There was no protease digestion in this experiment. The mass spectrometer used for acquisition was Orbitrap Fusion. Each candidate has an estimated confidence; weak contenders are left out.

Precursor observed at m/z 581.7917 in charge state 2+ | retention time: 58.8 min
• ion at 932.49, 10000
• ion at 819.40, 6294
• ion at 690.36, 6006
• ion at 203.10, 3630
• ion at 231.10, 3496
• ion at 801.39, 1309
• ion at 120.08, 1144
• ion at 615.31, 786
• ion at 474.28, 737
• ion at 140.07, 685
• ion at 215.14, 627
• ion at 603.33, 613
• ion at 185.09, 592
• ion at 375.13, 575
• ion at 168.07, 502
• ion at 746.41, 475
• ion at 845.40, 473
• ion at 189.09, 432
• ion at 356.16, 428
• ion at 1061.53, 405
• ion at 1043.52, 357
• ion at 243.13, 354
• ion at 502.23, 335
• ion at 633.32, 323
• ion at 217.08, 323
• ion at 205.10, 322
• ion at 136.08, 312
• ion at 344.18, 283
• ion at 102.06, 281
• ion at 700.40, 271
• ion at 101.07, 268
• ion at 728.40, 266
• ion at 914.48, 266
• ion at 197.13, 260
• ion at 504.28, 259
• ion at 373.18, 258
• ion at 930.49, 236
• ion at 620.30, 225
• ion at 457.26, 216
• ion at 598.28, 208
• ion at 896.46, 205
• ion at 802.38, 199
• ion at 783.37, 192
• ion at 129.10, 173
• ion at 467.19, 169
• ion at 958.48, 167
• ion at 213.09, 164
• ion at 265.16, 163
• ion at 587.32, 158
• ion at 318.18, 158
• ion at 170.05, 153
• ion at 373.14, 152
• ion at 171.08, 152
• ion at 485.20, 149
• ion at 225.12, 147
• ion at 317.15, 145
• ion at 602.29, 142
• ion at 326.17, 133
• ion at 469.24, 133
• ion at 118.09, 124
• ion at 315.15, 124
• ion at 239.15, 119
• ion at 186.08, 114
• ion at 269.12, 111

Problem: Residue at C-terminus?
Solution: W = tryptophan.

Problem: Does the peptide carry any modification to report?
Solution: No, nothing to report.

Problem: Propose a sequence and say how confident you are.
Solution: TELESERLW
Confidence: confident

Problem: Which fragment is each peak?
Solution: 205.10 y1 | 318.18 y2 | 474.28 y3 | 603.33 y4 | 690.36 y5 | 819.40 y6 | 932.49 y7 | 1061.53 y8 | 231.10 b2 | 344.18 b3 | 845.40 b7 | 958.48 b8 | 457.26 y3-NH3 | 801.39 y6-H2O | 802.38 y6-NH3 | 914.48 y7-H2O | 1043.52 y8-H2O | 213.09 b2-H2O | 326.17 b3-H2O | 203.10 a2 | 930.49 a8 | 189.09 int ES-CO | 215.14 int EL-CO | 217.08 int ES | 225.12 int EL-H2O | 243.13 int EL | 373.18 int SER | 502.23 int ESER | 102.06 E immonium

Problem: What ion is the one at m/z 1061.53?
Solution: For m/z 1061.53, the assignment is y8: the last 8 residues (ELESERLW), charge 1+.